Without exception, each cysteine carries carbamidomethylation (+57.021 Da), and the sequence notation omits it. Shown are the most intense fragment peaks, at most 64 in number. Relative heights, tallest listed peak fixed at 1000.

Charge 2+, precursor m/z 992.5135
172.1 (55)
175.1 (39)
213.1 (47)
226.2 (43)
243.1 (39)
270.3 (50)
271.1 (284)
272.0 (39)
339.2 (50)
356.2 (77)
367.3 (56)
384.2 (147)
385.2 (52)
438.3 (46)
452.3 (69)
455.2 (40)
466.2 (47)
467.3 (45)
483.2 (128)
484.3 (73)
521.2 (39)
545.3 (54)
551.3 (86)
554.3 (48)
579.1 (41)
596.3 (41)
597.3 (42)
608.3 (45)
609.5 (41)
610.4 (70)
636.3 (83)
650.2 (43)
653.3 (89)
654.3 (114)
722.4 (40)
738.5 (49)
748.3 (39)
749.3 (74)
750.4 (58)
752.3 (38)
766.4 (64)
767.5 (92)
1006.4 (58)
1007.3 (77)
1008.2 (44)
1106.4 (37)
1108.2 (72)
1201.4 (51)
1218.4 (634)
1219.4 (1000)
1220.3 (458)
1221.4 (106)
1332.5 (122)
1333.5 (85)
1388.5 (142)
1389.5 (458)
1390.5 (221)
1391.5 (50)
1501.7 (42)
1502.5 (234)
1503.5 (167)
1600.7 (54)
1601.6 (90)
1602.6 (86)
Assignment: GNVIVLGLPDEENLSAGMR
Posterior probability: 99%
PTMs: none
Monoisotopic mass: 1983.0095 Da
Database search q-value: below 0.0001
Protein match: Peptidase, M20/M25/M40 family (HMPREF0389_01356, D6GTB8)
Residues: 158-176
Observed mass: 1983.012 Da
Order not fixed by the main ion series: G1-N2, P9-D10, E11-L14, S15-M18
Fragment assignments: 172.1: b2, 175.1: y1, 243.1: a3, 271.1: b3, 356.2: a4, 367.3: b4-NH3, 384.2: b4, 385.2: b4 iso1, 455.2: a5, 466.2: b5-NH3, 483.2: b5, 521.2: y5, 579.1: b6-NH3, 596.3: b6, 636.3: b7-NH3, 653.3: b7, 738.5: a8, 749.3: b8-NH3, 766.4: b8, 1006.4: y9, 1201.4: y11-NH3, 1218.4: y11, 1332.5: b13-H2O, 1333.5: b13-H2O iso1, 1388.5: y13, 1501.7: y14, 1600.7: y15

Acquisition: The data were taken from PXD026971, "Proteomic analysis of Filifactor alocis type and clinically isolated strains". The specimen is from Filifactor alocis. Peptides were generated by digestion with trypsin. Spectra were acquired by HCD fragmentation; the instrument was Orbitrap Fusion. The fragment scans are low resolution (about ±0.5 m/z).